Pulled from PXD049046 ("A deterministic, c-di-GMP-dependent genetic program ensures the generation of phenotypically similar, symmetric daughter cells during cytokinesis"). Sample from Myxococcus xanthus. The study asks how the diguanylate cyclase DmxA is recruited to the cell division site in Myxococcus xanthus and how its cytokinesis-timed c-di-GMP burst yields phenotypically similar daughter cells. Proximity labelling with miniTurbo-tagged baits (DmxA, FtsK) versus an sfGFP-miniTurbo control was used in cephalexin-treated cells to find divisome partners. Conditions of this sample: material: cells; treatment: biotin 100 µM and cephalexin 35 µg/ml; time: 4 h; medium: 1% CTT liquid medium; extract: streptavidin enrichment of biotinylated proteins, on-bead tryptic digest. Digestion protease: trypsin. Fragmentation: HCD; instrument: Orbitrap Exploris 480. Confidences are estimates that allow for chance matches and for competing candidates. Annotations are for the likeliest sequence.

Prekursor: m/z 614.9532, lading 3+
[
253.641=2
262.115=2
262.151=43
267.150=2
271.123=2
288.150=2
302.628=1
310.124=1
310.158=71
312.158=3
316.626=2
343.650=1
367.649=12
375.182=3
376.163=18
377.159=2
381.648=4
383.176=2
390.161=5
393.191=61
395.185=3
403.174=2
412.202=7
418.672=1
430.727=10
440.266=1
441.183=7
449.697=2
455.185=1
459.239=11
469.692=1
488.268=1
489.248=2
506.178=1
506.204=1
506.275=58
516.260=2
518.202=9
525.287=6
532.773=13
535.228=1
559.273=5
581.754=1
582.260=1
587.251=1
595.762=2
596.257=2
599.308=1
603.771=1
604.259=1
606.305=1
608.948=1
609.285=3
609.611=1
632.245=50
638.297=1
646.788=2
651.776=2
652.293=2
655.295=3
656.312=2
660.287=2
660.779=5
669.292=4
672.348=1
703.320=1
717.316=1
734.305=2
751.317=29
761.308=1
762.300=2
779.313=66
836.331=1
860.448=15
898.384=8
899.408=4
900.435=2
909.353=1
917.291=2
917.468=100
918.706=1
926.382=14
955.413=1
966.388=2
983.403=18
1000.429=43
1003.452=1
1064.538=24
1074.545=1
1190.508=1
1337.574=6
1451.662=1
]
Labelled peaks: 262.15: y2 +SR, 393.19: y3 +M, 506.28: y4 +L, 253.64: y4++, 860.45: y5 +K[+226.0776], 430.73: y5++, 917.47: y6 +G, 459.24: y6++, 1064.54: y7 +F, 532.77: y7++, 606.31: y8++ +F, 288.15: b2 +MR, 403.17: b3 +D, 518.20: b4 +D, 632.25: b5 +N, 316.63: b5++, 779.31: b6 +F, 390.16: b6++, 926.38: b7 +F, 983.40: b8 +G, 1337.57: b9 +K[+226.0776], 669.29: b9++, 376.16: y3-NH3, 488.27: y4-H2O, 489.25: y4-NH3, 900.44: y6-NH3, 271.12: b2-NH3, 761.31: b6-H2O, 381.65: b6-NH3++, 909.35: b7-NH3, 455.19: b7-NH3++, 660.29: b9-H2O++, 660.78: b9-NH3++, 717.32: b10-NH3++, 375.18: a3, 751.32: a6, 898.38: a7, 955.41: a8, 608.95: precursor-H2O+++, 412.20: int GK[+226.0776], 525.29: int GK[+226.0776]L, 559.27: int FGK[+226.0776], 599.31: int K[+226.0776]LM
Best candidate: MRDDNFFGK[+226.0776]LMSR
Confidence: 90%
Could also be: none in contention
PTMs: biotinylation on K9; Elemental formula: C79H123N23O22S3; Theoretical neutral mass: 1841.8375 Da; Precursor error: +0.1 ppm; Intensity explained: 75%; Cleavages seen: 10 of 12; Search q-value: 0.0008; Order taken from the database: M1-R2, S12-R13